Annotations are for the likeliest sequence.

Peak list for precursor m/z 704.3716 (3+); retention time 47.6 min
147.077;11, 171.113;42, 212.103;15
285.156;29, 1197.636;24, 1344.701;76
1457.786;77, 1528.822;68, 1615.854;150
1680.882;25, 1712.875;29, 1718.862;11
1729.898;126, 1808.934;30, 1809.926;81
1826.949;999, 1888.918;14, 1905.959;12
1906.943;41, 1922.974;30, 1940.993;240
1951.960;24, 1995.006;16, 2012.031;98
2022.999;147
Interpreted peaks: 147.077 y1, 1197.636 y11, 1344.701 y12, 1457.786 y13, 1528.822 y14, 1615.854 y15, 1729.898 y16, 1826.949 y17, 1940.993 y18, 2012.031 y19, 171.113 b2, 285.156 b3, 1712.875 y16-NH3, 1808.934 y17-H2O, 1809.926 y17-NH3, 1922.974 y18-H2O, 1995.006 y19-NH3, 212.103 internal-NP
Suggested sequence: VANPNSAIFGGARPREEVVQ (almost certain)
Mods: none | Elemental formula: C91H147N29O29 | Theoretical neutral mass: 2110.0919 Da | Precursor mass error: +0.5 ppm | Share of listed intensity explained: 89% | Bond coverage: 10 of 19 | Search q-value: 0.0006 | From protein: Eukaryotic translation initiation factor 4H (EIF4H, Q15056) | Residues: 225-244 | Protein's organism: Homo sapiens | Measured neutral mass: 2110.093 Da | Order not fixed by the main ion series: G10-V19

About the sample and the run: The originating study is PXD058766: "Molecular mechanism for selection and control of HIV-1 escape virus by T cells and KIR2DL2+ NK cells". Species listed for the study: Homo sapiens and Human immunodeficiency virus 1. The peptides were measured without protease digestion. The mass spectrometer was Q Exactive HF.